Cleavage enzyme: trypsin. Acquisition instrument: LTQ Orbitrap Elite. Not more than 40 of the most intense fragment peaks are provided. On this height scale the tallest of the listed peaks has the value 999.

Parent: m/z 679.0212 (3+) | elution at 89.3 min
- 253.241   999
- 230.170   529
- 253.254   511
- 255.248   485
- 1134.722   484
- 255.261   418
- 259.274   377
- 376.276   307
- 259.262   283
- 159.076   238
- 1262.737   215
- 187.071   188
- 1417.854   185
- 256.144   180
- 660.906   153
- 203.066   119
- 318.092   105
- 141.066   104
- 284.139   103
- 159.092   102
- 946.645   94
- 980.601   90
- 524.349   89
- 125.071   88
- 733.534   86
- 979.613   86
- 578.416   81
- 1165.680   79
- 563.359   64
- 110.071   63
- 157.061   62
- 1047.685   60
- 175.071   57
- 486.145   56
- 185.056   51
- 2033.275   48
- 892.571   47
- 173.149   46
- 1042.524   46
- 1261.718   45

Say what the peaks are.
376.28	y1 +K[TMT6plex]
733.53	y2 +K[TMT6plex]
946.65	y4 +NV
1047.69	y5 +T
524.35	y5++
1134.72	y6 +S
660.91	y7++ +W
1417.85	y8 +P
187.07	b2 +GE
486.15	b5-H2O
159.08	a2
318.09	internal-SDD
159.09	imm. W
230.17	tag ion

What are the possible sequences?
GESDDNPWSTNVK[TMT6plex]K[TMT6plex] (99%)